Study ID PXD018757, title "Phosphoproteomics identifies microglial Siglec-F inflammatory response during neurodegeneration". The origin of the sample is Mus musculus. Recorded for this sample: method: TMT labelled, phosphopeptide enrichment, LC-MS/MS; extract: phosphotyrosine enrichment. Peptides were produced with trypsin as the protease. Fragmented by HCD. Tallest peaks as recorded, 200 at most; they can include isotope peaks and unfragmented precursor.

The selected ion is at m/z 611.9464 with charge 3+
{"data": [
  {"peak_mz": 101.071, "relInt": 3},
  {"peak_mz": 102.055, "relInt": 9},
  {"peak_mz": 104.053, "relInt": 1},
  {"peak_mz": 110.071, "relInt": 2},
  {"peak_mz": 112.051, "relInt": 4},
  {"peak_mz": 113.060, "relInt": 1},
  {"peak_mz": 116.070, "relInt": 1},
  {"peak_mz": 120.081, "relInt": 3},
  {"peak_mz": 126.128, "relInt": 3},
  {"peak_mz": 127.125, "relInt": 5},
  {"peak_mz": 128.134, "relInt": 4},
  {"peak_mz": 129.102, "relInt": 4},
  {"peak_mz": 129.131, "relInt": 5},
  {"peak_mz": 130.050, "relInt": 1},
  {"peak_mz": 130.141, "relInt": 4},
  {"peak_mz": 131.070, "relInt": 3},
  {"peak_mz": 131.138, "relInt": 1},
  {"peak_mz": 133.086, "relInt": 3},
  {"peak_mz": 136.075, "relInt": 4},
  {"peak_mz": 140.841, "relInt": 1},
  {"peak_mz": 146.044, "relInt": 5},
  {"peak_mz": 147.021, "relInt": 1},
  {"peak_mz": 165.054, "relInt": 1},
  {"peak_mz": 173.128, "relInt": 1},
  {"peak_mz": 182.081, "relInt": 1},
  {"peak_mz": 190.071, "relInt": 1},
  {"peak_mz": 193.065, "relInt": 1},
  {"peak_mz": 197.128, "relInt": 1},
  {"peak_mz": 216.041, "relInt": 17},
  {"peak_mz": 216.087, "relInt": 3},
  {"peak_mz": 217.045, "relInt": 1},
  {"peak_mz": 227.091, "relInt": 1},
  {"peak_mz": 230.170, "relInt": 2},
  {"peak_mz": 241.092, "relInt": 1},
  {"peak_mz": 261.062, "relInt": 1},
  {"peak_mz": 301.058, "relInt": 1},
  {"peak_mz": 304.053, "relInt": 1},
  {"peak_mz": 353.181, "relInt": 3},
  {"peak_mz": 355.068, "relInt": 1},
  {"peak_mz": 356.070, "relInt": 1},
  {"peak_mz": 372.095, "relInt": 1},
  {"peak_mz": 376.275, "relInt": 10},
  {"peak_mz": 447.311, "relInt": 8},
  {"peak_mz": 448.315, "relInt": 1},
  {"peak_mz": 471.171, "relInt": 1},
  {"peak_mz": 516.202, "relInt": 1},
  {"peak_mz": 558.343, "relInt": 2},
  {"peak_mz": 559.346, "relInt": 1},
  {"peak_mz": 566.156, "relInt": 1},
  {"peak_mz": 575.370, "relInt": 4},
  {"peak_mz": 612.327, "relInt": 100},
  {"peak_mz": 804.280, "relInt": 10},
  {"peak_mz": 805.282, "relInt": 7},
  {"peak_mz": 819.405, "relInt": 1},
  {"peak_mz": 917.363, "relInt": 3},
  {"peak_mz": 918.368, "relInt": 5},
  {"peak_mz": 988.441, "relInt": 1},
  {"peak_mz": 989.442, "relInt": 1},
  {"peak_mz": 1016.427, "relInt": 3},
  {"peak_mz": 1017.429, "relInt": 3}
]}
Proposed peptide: [Acetyl]-MDDREDLVY[Phospho]QAK[TMT6plex]
Certainty: high, 99%
Modifications: acetylation on the N-terminus, phosphorylation on Y9 and a TMT 6/10/11-plex tag on K12 | Calculated mass: 1832.8219 Da | Explained intensity: 42% | Backbone bonds with an ion: 6 of 11 | From protein: 14-3-3 protein epsilon (Ywhae, P62259) | Location: 1-12 | Protein's organism: Mus musculus | Order not shown by the fragments: M1-D6
Fragment ions: 216.041 -> imm. Y(ph), 804.280 -> b6, 376.275 -> y1, 102.055 -> imm. E, 447.311 -> y2, 805.282 -> b6 13C, 127.125 -> tag reporter, 129.131 -> tag reporter, 136.075 -> imm. Y, 575.370 -> y3, 130.141 -> tag reporter, 128.134 -> tag reporter, 917.363 -> b7, 1016.427 -> b8, 101.071 -> imm. Q, 1017.429 -> b8 13C, 126.128 -> tag reporter, 230.170 -> intact tag, 558.343 -> y3-17, 217.045 -> imm. Y(ph) 13C, 989.442 -> a8 13C, 104.053 -> imm. M, 516.202 -> internal-DDRE, 131.138 -> tag reporter, 988.441 -> a8, 448.315 -> y2 13C, 559.346 -> y3-17 13C